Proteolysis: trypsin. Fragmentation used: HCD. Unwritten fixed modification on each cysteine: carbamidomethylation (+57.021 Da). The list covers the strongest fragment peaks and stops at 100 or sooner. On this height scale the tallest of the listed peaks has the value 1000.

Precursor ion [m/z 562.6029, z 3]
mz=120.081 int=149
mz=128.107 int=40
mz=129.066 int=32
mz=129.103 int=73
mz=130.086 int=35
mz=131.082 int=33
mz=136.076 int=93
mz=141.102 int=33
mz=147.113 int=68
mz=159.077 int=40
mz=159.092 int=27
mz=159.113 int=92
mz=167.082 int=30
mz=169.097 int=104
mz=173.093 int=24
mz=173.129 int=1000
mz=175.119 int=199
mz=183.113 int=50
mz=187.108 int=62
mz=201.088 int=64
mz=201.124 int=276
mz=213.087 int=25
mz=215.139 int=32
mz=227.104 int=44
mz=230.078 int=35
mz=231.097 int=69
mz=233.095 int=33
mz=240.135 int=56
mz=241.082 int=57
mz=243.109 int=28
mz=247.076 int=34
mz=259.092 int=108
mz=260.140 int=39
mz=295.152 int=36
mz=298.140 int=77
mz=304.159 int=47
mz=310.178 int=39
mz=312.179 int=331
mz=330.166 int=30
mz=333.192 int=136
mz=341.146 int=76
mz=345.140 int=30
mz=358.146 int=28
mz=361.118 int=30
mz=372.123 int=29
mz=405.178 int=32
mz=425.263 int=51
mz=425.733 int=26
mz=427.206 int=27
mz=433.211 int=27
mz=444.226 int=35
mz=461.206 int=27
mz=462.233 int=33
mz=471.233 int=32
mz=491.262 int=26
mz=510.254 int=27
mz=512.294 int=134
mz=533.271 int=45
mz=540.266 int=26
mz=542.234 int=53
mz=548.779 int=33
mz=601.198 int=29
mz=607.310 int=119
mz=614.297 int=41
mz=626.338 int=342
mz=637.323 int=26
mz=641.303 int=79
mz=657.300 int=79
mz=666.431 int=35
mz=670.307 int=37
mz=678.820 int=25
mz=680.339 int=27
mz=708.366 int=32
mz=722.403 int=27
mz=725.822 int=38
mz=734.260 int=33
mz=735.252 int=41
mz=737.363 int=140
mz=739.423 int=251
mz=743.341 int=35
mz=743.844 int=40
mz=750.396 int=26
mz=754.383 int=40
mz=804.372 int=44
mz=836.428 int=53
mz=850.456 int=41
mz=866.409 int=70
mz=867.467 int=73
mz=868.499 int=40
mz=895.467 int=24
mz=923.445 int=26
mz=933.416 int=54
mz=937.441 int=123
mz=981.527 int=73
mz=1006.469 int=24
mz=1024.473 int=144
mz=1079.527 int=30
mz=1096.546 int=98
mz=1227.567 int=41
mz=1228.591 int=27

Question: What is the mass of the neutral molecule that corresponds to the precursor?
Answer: The neutral mass is 1684.787 Da, from (m/z − 1.00728) × 3.

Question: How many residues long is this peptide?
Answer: It has 14 residues.

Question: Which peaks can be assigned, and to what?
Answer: y1 at 175.119, y2 at 312.179, y3 at 425.263, y4 at 512.294, y5 at 626.338, y6 at 739.423, y8 at 981.527, y8²⁺ at 491.262, y9 at 1096.546, y9²⁺ at 548.779, y10²⁺ at 614.297, y11²⁺ at 678.820, y12²⁺ at 743.341, b2 at 201.124, b3 at 330.166, y2-NH3 at 295.152, y7-NH3 at 850.456, y7-NH3²⁺ at 425.733, y9-NH3 at 1079.527, y9-NH3²⁺ at 540.266, y11-NH3²⁺ at 670.307, b2-H2O at 183.113, a2 at 173.129, internal DN at 230.078, internal EE-CO at 231.097, internal EE-H2O at 241.082, internal NQ at 243.109, internal MD at 247.076, internal EE at 259.092, internal MDN at 361.118, y12²⁺ isotope at 743.844

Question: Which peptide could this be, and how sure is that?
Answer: SLEEMDNQLNSLHR
Match confidence: confident, 99%
Runners-up: none in contention

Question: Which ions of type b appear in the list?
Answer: b2 and b3.

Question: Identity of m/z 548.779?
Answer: At m/z 548.779 the ion is y9²⁺, which denotes the last 9 residues (DNQLNSLHR), charge 2+.

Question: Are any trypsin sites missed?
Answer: None.

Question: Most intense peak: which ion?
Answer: m/z 173.129 represents a2, namely the first 2 residues (SL), charge 1+, minus CO.